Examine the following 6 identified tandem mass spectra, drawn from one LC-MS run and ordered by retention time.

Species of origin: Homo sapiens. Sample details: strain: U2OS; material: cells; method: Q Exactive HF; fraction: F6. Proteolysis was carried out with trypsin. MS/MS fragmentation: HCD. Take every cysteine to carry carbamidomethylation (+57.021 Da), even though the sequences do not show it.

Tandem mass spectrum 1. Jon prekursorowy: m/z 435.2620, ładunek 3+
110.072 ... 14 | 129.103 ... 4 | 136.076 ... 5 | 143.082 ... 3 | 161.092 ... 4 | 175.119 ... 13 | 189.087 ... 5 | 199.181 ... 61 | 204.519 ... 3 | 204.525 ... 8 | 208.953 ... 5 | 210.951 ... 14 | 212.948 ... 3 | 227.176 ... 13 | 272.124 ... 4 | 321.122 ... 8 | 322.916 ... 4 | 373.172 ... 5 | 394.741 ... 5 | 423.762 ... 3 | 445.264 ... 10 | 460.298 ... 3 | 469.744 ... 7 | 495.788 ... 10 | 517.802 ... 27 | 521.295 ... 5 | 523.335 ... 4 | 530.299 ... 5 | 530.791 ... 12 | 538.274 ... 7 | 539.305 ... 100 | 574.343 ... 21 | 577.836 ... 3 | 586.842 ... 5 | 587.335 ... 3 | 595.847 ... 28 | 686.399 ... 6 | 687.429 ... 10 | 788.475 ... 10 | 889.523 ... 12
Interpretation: IISTTTLN(deam)KRR [0.99]
Calculated mass: 1302.7619 Da
Assignments: 161.092 int(ST-28) | 175.119 y1 | 189.087 int(ST) | 199.181 a2 | 227.176 b2 | 394.741 y6^2 | 445.264 y7^2 | 495.788 y8^2 | 530.299 y9-18^2 | 530.791 y9-17^2 | 539.305 y9^2 | 574.343 y4 | 586.842 y10-18^2 | 587.335 y10-17^2 | 595.847 y10^2 | 687.429 y5 | 788.475 y6 | 889.523 y7

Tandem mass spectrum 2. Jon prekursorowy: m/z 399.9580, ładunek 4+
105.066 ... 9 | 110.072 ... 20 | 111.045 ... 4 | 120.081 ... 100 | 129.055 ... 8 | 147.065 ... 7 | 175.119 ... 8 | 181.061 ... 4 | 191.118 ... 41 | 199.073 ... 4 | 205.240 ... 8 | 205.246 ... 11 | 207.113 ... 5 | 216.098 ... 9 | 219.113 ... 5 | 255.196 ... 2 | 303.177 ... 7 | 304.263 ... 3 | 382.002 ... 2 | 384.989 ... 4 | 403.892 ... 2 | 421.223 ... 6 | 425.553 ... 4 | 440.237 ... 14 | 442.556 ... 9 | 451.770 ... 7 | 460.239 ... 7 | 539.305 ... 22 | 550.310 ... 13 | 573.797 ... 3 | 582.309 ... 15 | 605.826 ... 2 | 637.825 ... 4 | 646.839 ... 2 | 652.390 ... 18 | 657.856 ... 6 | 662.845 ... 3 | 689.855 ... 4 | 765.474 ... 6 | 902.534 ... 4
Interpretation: AFSQNM(ox)HLIVHQR [0.99]
Calculated mass: 1595.7991 Da
Assignments: 110.072 imm(H) | 120.081 imm(F) | 175.119 y1 | 191.118 a2 | 216.098 int(SQ) | 219.113 b2 | 303.177 y2 | 440.237 y3 | 451.770 y7^2 | 460.239 y11^3 | 539.305 y4 | 550.310 y9-64^2 | 573.797 y9-17^2 | 582.309 y9^2 | 637.825 y10-17^2 | 652.390 y5 | 657.856 y11-64^2 | 689.855 y11^2 | 765.474 y6 | 902.534 y7

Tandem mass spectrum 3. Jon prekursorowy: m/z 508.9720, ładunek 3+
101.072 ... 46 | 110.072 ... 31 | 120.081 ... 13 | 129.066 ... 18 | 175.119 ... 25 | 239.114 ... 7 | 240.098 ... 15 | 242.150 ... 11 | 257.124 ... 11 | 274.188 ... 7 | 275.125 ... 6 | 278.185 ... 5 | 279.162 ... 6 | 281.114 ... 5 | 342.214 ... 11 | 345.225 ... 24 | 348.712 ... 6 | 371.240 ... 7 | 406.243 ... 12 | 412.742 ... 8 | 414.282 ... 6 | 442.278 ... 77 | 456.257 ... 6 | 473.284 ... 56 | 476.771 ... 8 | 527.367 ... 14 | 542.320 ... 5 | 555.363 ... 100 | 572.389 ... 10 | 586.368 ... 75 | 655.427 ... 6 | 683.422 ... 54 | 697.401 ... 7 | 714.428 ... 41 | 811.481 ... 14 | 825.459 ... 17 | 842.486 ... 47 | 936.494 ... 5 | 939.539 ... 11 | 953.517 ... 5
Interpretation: RTLALQQQLQAVR [0.99]
Calculated mass: 1523.8896 Da
Assignments: 101.072 imm(Q) | 175.119 y1 | 242.150 int(LQ) | 257.124 int(QQ) | 274.188 y2 | 278.185 b5^2 | 342.214 b6^2 | 345.225 y3 | 371.240 b3 | 406.243 b7^2 | 414.282 a4 | 442.278 b4 | 456.257 y4-17 | 473.284 y4 | 527.367 a5 | 542.320 y9^2 | 555.363 b5 | 586.368 y5 | 655.427 a6 | 683.422 b6 | 697.401 y6-17 | 714.428 y6 | 811.481 b7 | 825.459 y7-17 | 842.486 y7 | 939.539 b8 | 953.517 y8-17

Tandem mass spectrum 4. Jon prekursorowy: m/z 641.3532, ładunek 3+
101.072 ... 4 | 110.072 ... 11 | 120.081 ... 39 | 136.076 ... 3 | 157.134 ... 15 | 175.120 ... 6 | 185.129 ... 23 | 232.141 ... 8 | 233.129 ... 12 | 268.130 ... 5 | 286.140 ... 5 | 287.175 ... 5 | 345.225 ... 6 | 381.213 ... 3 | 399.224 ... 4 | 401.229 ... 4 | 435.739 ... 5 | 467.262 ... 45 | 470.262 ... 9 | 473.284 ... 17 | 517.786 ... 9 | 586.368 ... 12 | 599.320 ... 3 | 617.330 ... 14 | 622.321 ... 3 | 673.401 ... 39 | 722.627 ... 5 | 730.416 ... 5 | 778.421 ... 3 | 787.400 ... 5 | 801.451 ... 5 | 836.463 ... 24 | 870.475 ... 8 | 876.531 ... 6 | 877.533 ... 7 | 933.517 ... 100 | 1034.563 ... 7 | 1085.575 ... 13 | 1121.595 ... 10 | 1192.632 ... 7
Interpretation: LAFPSTLASTPYSLQLGR [0.99]
Calculated mass: 1921.0309 Da
Assignments: 101.072 imm(Q) | 120.081 imm(F) | 136.076 imm(Y) | 157.134 a2 | 175.120 y1 | 185.129 b2 | 232.141 y2 | 268.130 int(PST-18) | 286.140 int(PST) | 345.225 y3 | 399.224 int(PSTL) | 467.262 y8^2 | 470.262 int(PSTLA) | 473.284 y4 | 517.786 y9^2 | 586.368 y5 | 599.320 b6-18 | 617.330 b6 | 673.401 y6 | 730.416 b7 | 801.451 b8 | 836.463 y7 | 870.475 b9-18 | 933.517 y8 | 1034.563 y9 | 1121.595 y10 | 1192.632 y11

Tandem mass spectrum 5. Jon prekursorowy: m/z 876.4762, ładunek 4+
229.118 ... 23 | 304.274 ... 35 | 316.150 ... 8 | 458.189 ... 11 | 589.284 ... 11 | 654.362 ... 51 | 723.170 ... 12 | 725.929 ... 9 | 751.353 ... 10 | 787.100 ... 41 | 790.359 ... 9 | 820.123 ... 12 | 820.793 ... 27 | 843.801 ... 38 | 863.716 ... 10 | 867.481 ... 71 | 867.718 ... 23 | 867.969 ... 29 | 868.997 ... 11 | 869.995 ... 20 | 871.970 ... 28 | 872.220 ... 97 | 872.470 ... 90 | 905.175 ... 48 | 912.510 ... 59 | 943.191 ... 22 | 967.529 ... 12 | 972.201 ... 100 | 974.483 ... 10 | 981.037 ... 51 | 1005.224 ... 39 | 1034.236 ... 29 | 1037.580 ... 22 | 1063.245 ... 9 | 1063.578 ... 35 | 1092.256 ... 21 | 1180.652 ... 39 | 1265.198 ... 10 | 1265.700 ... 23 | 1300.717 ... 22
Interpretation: LN(deam)SSSVSNLAAVGDLLHSSQASLTAALGLRPAPAGR [0.90]
Calculated mass: 3501.8540 Da
Assignments: 229.118 b2 | 316.150 b3 | 589.284 b6 | 654.362 y20^3 | 725.929 y15^2 | 787.100 y24^3 | 790.359 b8 | 820.123 y25^3 | 843.801 y26^3 | 867.481 y27^3 | 868.997 y18^2 | 871.970 parent-18^4 | 872.220 parent-17^4 | 872.470 parent-17^4 M+1 | 905.175 y28^3 | 912.510 y19^2 | 943.191 y29^3 | 972.201 y30^3 | 974.483 b10 | 981.037 y20^2 | 1005.224 y31^3 | 1034.236 y32^3 | 1037.580 y21^2 | 1063.245 y33^3 | 1092.256 y34^3 | 1265.198 y26^2 | 1265.700 y26^2 M+1 | 1300.717 y27^2

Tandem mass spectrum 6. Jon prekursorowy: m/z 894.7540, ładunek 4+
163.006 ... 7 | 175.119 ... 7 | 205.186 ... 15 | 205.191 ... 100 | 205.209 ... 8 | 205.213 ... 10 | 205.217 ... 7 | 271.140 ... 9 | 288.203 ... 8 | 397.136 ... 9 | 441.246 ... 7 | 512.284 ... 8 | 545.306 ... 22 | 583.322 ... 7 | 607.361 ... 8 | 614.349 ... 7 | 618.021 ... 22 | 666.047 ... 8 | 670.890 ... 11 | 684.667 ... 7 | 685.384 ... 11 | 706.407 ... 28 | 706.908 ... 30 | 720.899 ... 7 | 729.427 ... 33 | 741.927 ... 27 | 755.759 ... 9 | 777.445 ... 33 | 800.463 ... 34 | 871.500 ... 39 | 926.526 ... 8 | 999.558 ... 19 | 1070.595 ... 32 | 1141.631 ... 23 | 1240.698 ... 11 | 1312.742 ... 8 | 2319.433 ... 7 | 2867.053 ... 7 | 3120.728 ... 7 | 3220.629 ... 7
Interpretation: LPVSLAGHPVVAAQAAAVQAAAAQAAVAAQAAALEQLR with an M+1 precursor [0.90]
Calculated mass: 3573.9743 Da
Assignments: 175.119 y1 | 271.140 int(AAQ) | 288.203 y2 | 545.306 y4 | 670.890 b14^2 | 706.407 b15^2 | 706.908 b15^2 M+1 | 729.427 y6 | 741.927 b16^2 | 777.445 b17^2 | 800.463 y7 | 871.500 y8 | 926.526 b20^2 | 999.558 y9 | 1070.595 y10 | 1141.631 y11 | 1240.698 y12